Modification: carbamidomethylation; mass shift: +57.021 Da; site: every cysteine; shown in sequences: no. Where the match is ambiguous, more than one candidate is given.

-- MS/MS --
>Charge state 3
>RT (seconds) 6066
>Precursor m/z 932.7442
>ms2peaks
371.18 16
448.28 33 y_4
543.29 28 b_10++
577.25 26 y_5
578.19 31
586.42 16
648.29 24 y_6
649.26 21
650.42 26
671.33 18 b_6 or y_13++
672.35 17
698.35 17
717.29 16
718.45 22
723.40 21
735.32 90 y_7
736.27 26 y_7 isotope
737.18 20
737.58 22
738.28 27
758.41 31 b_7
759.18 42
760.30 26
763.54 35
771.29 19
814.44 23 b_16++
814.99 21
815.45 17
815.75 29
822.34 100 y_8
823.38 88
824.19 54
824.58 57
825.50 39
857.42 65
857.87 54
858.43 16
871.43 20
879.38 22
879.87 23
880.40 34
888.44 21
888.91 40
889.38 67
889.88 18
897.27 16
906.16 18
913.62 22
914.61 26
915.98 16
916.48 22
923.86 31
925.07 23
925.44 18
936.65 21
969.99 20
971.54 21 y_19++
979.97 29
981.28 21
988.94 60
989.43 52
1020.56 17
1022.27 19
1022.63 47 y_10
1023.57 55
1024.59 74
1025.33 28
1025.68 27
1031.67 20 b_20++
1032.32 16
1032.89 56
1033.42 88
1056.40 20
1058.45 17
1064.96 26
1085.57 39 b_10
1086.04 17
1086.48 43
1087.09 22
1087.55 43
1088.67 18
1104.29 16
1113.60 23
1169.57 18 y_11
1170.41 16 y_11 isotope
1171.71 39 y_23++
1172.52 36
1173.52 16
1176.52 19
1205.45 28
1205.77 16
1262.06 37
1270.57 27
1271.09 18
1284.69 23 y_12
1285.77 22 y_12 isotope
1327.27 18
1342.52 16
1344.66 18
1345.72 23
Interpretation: AFHVSESPDDPTGDGDFSLSSAEGMLK (secure)
PTMs: none
Molecular formula: C119H178N30O46S
Monoisotopic mass: 2795.2232 Da
Explained intensity: 21%
Organism: Prymnesium parvum
Neutral mass: 2795.211 Da

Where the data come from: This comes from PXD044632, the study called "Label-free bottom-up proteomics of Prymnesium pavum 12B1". Sample organism: Prymnesium parvum. The sample: strain: 12B1; material: lyophilized cell pellet; extract: tryptic peptides (urea/SDS lysate). The proteins had been digested by trypsin. These are CID spectra acquired on Orbitrap Fusion. Low-resolution MS/MS; allow 0.5 m/z on fragment masses.